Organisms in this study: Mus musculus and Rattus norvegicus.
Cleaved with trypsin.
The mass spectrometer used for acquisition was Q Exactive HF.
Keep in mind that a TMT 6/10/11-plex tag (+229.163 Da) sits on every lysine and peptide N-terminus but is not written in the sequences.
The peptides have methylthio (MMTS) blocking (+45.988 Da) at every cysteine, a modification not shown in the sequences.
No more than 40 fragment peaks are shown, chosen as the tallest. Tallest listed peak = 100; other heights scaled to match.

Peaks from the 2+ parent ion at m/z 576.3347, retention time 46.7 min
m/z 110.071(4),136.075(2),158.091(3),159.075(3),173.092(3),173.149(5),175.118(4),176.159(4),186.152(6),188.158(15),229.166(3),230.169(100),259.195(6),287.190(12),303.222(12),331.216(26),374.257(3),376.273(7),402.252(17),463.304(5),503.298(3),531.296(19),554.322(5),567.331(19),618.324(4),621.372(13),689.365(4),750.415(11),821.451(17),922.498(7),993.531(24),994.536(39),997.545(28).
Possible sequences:
1) TAESASK | 0.99
PTMs: only the fixed ones
Theoretical neutral mass: 1150.6599 Da
Mass error: -4.4 ppm
Share of listed intensity explained: 61%
Bonds covered: 6 of 6
Precursor neutral mass: 1150.655 Da
Peak labels:
whole tag: 230.169
a1: 303.222
b1: 331.216
a2: 374.257
y1: 376.273
b2: 402.252
y2: 463.304
a3: 503.298
b3: 531.296
precursor-H2O++: 567.331
b4: 618.324
y4: 621.372
b5: 689.365
y5: 750.415
y6: 821.451